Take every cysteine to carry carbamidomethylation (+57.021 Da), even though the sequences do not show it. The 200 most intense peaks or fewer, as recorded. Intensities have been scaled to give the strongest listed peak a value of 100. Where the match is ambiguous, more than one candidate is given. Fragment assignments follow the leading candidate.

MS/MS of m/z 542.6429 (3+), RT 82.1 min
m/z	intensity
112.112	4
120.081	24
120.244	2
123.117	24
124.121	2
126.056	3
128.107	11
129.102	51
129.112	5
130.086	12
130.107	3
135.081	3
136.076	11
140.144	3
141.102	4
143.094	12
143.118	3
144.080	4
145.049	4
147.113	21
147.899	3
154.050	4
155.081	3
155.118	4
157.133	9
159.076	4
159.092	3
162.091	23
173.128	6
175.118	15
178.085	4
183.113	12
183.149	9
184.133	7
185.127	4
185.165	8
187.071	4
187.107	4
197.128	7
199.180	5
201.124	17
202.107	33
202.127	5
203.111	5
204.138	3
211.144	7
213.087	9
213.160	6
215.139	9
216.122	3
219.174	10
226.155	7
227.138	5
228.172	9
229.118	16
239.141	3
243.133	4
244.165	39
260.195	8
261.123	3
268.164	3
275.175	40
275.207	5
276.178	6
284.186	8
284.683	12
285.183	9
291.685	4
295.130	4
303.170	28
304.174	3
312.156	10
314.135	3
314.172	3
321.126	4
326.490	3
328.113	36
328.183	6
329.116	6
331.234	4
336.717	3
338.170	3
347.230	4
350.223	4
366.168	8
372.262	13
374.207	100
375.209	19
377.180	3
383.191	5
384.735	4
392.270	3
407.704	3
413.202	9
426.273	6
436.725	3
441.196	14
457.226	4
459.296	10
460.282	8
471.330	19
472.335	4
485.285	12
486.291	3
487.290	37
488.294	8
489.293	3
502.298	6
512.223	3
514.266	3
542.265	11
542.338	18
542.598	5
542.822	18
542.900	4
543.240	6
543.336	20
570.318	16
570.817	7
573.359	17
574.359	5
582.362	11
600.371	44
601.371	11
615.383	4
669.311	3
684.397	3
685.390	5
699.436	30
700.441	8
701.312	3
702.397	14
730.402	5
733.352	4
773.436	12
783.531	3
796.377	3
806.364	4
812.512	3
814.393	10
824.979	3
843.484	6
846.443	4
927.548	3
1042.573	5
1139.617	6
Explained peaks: {"147.113": "y(1) +K", "244.165": "y(2) +P", "372.262": "y(3) +K", "471.330": "y(4) +V", "600.371": "y(5) +E", "699.436": "y(6) +V", "350.223": "y(6)++", "927.548": "y(8) +DL", "1042.573": "y(9) +D", "570.318": "y(10)++ +P", "303.170": "b(2) +[Delta:H(2)C(2)]-IY", "374.207": "b(3) +A", "487.290": "b(4) +L", "814.393": "b(7) +PDD", "129.102": "y(1)-H2O", "130.086": "y(1)-NH3", "226.155": "y(2)-H2O", "227.138": "y(2)-NH3", "582.362": "y(5)-H2O", "291.685": "y(5)-H2O++", "112.112": "a(1)", "275.175": "a(2)", "459.296": "a(4)", "157.133": "AL-CO internal", "183.149": "LP-CO internal", "185.127": "AL internal", "185.165": "LV-CO internal", "201.124": "DL-CO internal", "211.144": "LP internal", "213.087": "PD internal", "213.160": "LV internal", "228.172": "VK internal", "229.118": "DL internal", "328.113": "PDD internal", "328.183": "DLV internal", "441.196": "LPDD internal", "457.226": "DLVE internal", "669.311": "PDDLVE internal", "136.076": "imm Y", "130.107": "y(1)-H2O isotope", "202.127": "DL-CO internal isotope", "276.178": "a(2) isotope", "304.174": "b(2) isotope", "329.116": "PDD internal isotope", "375.209": "b(3) isotope", "472.335": "y(4) isotope", "488.294": "b(4) isotope", "489.293": "b(4) 2nd isotope", "570.817": "y(10)++ isotope", "601.371": "y(5) isotope", "700.441": "y(6) isotope"}
Interpretation: [Delta:H(2)C(2)]-IYALPDDLVEVKPK
Reliability: 90%
Modifications: an acetaldehyde adduct on the N-terminus | Mass error: -0.5 ppm | Intensity explained: 55% | Bond coverage: 12 of 13 | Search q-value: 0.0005 | Protein match: Plastin-1 (Pls1, Q3V0K9) | Species: Mus musculus | Residues whose order the peaks leave open: I1-Y2

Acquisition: Taxon: Mus musculus. Sample conditions: strain: C57BL/6; material: jejunum enterocytes. Proteins were subjected to digestion with trypsin. Method used for fragmentation: HCD.